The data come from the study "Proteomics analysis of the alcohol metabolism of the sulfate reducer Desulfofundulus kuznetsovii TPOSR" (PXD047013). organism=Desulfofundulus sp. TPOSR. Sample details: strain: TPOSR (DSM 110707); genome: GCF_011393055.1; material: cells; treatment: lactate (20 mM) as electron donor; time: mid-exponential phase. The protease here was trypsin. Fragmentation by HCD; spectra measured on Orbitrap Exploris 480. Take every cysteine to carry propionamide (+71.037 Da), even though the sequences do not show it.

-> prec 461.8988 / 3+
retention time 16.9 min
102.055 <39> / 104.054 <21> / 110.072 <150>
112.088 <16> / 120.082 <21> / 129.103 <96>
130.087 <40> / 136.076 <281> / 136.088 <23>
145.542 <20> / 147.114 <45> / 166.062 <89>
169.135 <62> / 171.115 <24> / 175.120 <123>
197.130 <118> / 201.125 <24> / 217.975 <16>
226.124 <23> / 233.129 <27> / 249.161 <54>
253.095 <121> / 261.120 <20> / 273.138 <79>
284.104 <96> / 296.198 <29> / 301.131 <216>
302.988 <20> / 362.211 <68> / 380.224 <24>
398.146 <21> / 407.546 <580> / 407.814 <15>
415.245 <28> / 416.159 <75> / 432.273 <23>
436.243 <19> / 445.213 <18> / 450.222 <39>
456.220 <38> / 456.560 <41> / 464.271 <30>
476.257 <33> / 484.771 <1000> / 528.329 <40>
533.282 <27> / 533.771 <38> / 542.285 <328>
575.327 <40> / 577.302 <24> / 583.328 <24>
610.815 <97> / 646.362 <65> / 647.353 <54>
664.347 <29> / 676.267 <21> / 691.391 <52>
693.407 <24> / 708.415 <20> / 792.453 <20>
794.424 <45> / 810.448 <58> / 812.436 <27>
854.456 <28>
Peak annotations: 175.12 y1 +R, 432.27 y3 +TR, 708.42 y5 +YL, 436.24 y6(2+) +Y, 484.77 y7(2+) +P, 542.29 y8(2+) +D, 610.82 y9(2+) +H, 407.55 y9(3+), 301.13 b2 +YH, 416.16 b3 +D, 415.25 y3-NH3, 528.33 y4-NH3, 691.39 y5-NH3, 854.46 y6-NH3, 476.26 y7-NH3(2+), 533.28 y8-H2O(2+), 533.77 y8-NH3(2+), 398.15 b3-H2O, 273.14 a2, 456.22 parent-NH3(3+), 253.10 HD internal, 794.42 PYYLTR internal, 110.07 imm(H), 112.09 imm(R-NH3), 136.08 imm(Y)
Proposed peptide: YHDPYYLTRR 99%
Calculated monoisotopic mass: 1382.6731 Da; Mass error: +1.0 ppm; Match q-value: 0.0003; Residues the ladder does not order: Y6-L7, T8-R9